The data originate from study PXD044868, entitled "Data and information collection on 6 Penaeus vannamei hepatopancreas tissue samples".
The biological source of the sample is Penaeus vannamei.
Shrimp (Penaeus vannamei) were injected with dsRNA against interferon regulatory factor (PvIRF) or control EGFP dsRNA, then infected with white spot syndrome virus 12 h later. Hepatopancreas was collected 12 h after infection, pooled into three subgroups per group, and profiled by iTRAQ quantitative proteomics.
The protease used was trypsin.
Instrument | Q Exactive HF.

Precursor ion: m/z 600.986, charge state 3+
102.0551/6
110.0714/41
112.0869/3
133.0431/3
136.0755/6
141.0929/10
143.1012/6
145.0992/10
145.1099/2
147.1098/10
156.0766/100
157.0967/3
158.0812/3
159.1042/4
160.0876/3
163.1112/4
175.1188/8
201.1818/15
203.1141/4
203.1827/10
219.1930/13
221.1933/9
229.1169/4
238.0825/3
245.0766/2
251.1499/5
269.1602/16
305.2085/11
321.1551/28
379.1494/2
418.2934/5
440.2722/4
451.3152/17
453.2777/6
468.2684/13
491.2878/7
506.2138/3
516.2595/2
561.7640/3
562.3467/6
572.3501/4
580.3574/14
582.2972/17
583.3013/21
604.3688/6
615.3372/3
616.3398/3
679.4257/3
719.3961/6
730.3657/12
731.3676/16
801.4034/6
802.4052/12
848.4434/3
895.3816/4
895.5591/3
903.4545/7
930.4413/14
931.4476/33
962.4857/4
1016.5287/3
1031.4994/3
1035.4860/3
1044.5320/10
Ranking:
1) [iTRAQ8plex]-WLDENC[Carbamidomethyl]VEK[iTRAQ8plex] (90%)
PTMs: an iTRAQ 8-plex tag on the N-terminus, carbamidomethylation on C6 and an iTRAQ 8-plex tag on K9
Elemental formula: C65[13C]14H125N19[15N]2O24S
Monoisotopic mass: 1799.9337 Da
Intensity explained: 14%
Cleavages seen: 8 of 8
From protein: Adenosylhomocysteinase (C7M84_018350, A0A423SHX3)
Protein's organism: Penaeus vannamei
Neutral mass: 1799.936 Da
Residues the ladder does not order: none
Annotation: immonium E = 102.0551 | immonium C(cam) = 133.0431 | tag ion = 305.2085 | y(1) = 451.3152 | b(1) = 491.2878 | y(2)-H2O = 562.3467 | y(2) = 580.3574 | b(2) = 604.3688 | y(3) = 679.4257 | b(3) = 719.3961 | b(4) = 848.4434 | b(5) = 962.4857